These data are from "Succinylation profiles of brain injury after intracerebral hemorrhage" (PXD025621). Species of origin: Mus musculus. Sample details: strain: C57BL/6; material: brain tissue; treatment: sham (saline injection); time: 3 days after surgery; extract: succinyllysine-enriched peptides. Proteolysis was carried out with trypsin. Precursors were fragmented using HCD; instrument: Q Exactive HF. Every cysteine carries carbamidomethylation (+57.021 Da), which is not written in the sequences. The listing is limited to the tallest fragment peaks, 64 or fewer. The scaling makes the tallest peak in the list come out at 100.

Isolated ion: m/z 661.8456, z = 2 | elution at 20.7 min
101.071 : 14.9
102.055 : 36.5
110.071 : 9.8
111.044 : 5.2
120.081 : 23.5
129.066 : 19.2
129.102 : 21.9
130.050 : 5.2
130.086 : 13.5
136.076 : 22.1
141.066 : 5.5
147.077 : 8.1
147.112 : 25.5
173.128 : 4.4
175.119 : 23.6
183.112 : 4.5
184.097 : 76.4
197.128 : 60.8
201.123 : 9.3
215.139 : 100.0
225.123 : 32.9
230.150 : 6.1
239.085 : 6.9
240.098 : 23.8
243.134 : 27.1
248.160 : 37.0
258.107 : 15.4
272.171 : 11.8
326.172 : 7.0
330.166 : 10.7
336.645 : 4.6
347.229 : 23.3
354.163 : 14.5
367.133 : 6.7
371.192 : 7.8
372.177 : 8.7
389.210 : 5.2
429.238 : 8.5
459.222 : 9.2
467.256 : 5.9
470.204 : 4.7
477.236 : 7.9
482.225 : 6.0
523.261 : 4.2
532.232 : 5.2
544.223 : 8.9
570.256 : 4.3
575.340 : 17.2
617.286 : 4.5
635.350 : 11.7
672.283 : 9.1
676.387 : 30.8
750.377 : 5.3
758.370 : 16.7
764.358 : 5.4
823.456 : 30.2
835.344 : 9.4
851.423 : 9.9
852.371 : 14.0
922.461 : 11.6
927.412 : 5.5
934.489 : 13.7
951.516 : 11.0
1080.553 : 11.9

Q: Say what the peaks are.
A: 101.071 imm(Q), 102.055 a1, 120.081 imm(F), 129.102 y1-H2O, 130.086 y1-NH3, 147.112 y1, 173.128 internal VT-CO, 183.112 internal VT-H2O, 201.123 internal VT, 215.139 a2, 225.123 b2-H2O, 230.150 y2-H2O, 240.098 internal EQ-H2O, 243.134 b2, 248.160 y2, 258.107 internal EQ, 330.166 internal TK(+100.02), 347.229 y3, 354.163 b3-H2O, 371.192 internal LEQ, 372.177 b3, 459.222 internal FTK(+100.02)-H2O, 467.256 y7-H2O²⁺, 477.236 internal FTK(+100.02), 482.225 b4-H2O, 575.340 y4, 676.387 y5, 823.456 y6, 934.489 y7-NH3, 951.516 y7, 1080.553 y8

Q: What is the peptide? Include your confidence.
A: ELEQFTK(+100.02)VTK
Certainty: high, 99%

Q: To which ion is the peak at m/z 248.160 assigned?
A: m/z 248.160 is due to y2, that is, the last 2 residues (TK), charge 1+.

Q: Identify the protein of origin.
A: NADH dehydrogenase [ubiquinone] 1 beta subcomplex subunit 10 (Ndufb10, Q9DCS9), residues 128 to 137.

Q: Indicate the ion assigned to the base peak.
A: The peak at m/z 215.139 comes from a2, that is, the first 2 residues (EL), charge 1+, minus CO.

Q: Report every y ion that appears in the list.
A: y1, y2, y3, y4, y5, y6, y7 and y8.